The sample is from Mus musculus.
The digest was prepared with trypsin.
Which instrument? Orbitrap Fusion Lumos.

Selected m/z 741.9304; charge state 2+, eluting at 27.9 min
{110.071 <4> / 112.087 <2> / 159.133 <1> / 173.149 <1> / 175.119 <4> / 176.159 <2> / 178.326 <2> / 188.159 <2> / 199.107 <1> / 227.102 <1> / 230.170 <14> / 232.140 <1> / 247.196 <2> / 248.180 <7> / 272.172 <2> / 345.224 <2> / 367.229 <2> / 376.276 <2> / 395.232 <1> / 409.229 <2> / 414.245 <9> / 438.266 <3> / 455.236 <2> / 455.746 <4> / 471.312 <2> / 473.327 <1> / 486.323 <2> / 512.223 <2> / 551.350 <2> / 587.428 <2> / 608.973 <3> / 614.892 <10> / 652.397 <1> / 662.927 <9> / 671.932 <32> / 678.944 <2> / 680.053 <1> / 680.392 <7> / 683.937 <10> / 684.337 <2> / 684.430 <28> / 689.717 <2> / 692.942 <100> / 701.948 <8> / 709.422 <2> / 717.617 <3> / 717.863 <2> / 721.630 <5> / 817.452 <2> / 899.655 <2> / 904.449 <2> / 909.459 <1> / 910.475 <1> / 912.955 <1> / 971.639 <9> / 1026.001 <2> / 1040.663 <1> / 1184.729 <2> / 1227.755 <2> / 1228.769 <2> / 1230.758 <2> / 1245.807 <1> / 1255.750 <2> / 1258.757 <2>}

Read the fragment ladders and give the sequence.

Precursor m/z 741.9304 at 2+ works out to 1481.846 Da neutral mass.

y-ion ladder, read starting at the C-terminus, from H2O plus a proton (19.018):
y1 175.119: +156.101 = R
y2 232.140: +57.021 = G
y3 345.224: +113.084 = L/I
y4 512.223: +166.999 = S(+79.97)
From the last y ion to the whole peptide (MH+): 970.63 = a stretch of undetermined residues

The b series goes from the N-terminus, and its starting value is a proton (1.007):
b1 587.428: +586.421 = K(+229.16) with the terminal +229.16
b ion 971.639: +384.211 = a stretch of undetermined residues

Reading, N- to C-terminus: (+229.16)-K(+229.16)<gap 384.211>S(+79.97)LGR (unresolved stretches are given as masses). I and L are not distinguished.

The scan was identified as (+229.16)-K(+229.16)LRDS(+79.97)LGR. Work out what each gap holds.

384.211 Da is LRD, whose residues add up to 384.212.
Its calculated mass is 1481.849 Da, and the precursor gives 1481.846.

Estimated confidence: 99%
Annotation: y1 at 175.119, y2 at 232.140, y3 at 345.224, y4 at 512.223, b1 at 587.428, b4 at 971.639, b4^2 at 486.323, y4-H3PO4 at 414.245, b5-H3PO4 at 1040.663, precursor-H3PO4^2 at 692.942, imm. R-NH3 at 112.087, tag ion at 230.170